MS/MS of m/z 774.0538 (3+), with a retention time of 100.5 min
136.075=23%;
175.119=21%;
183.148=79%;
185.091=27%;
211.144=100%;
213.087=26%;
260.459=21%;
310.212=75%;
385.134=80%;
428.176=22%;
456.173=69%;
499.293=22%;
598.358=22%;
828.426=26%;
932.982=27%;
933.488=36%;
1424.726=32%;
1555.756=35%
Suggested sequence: DPDGAPIVMVDSVEHLDLIER [fairly high, 90%]
Modified residues: none
Formula: C100H162N26O35S
Monoisotopic mass: 2319.1417 Da
Error: -0.9 ppm
Matched intensity: 85%
Cleavages seen: 6 of 20
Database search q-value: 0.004
Observed mass: 2319.140 Da
Annotated peaks: y(1) at 175.12, internal-PI-28 at 183.15, a(2) at 185.09, internal-PI at 211.14, b(2) at 213.09, internal-PIV at 310.21, b(4) at 385.13, a(5) at 428.18, b(5) at 456.17, y(16)^2+ at 932.98, y(16)^2+ M+1 at 933.49, y(12) at 1424.73, y(13) at 1555.76

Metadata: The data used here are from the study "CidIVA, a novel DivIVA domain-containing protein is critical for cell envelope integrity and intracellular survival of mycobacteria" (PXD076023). The digestion used trypsin. Run on orbitrap, fragmented with HCD.